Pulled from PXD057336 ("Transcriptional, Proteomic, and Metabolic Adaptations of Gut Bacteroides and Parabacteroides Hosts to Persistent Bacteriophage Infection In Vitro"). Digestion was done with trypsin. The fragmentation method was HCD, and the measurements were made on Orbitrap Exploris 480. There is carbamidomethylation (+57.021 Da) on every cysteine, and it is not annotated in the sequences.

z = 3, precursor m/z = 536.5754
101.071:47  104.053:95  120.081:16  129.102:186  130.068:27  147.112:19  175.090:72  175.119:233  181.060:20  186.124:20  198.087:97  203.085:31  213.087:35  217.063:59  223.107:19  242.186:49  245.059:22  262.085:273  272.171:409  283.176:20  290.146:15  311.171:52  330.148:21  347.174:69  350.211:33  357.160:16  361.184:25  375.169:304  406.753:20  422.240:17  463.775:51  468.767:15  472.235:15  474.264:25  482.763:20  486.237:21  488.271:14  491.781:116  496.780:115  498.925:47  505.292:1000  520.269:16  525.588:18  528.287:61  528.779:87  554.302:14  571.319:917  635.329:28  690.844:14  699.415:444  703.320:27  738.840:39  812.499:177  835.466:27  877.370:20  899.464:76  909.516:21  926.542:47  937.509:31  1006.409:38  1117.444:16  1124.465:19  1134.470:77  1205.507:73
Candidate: MAQEERYSEPDPR
Confidence: good, 90%
Mods: none
Elemental formula: C66H102N20O25S
Calculated monoisotopic mass: 1606.7046 Da
Precursor mass error: -0.1 ppm
Intensity explained: 16%
Cleavages seen: 5 of 12
Measured neutral mass: 1606.704 Da
Residues the ladder does not order: Q3-E9, P10-D11
Marked peaks: 101.07 immonium Q; 104.05 immonium M; 175.09 a2; 175.12 y1; 203.09 b2; 272.17 y2; 703.32 y11++; 738.84 y12++; 1124.47 b9
Likely co-fragmented peptide: M[Oxidation]NIKPLADR, 2+, precursor 537.29. Ions: 262.09 b2; 290.15 y2; 361.18 y3; 375.17 b3; 474.26 y4; 571.32 y5; 699.42 y6; 812.50 y7; 899.46 b8; 926.54 y8